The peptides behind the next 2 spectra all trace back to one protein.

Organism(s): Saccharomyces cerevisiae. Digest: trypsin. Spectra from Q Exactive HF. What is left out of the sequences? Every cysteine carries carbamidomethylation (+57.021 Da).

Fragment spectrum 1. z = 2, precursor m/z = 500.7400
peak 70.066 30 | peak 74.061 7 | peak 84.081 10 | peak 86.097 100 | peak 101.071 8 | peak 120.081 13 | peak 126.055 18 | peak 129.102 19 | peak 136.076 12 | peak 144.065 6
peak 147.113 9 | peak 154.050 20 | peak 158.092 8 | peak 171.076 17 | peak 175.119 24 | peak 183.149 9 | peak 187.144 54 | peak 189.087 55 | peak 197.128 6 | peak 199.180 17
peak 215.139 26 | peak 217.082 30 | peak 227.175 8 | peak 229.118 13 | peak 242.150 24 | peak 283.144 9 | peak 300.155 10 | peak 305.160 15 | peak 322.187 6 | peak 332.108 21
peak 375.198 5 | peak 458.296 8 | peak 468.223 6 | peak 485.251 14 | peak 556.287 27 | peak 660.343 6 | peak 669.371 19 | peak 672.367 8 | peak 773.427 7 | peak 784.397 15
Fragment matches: imm(L/I) (86.097); imm(F) (120.081); imm(Y) (136.076); y1-NH3 (158.092); y1 (175.119); a2 (189.087); b2 (217.082); internal DL (229.118); internal DLA (300.155); y2-NH3 (305.160); y2 (322.187); b3 (332.108); y3-NH3 (468.223); y3 (485.251); y4 (556.287); y5 (669.371); y6 (784.397)
Sequence: SEDLAYFR
Probability: 99%
Alternative assignments: nothing close

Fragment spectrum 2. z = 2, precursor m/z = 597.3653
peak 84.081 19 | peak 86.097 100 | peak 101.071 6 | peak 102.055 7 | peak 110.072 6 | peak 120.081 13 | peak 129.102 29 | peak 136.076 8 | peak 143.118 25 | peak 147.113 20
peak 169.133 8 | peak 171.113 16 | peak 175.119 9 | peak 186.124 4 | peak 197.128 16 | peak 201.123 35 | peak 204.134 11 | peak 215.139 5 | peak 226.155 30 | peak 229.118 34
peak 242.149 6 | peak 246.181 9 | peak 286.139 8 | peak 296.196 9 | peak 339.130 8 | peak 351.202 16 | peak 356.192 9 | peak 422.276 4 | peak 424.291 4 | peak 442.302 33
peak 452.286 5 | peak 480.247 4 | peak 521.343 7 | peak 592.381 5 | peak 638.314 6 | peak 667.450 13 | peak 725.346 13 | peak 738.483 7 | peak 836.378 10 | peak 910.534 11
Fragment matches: imm(K-NH3) (84.081); imm(L/I) (86.097); y1-H2O (129.102); a2 (143.118); y1 (147.113); b2 (171.113); y2 (246.181); internal IGD (286.139); internal PVV (296.196); internal PKPV (422.276); y4-H2O (424.291); y4 (442.302); internal PKPVV (521.343); y6 (667.450); y7 (738.483); y9 (910.534)
Sequence: GLIGDAPKPVVK
Probability: 99%
Alternative assignments: nothing close

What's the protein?
D-2-hydroxyglutarate--pyruvate transhydrogenase DLD3 (DLD3, P39976).

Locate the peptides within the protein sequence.
SEDLAYFR (29-36), GLIGDAPKPVVK (396-407).

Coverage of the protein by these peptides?
That is 20 of 496 residues, so 4%.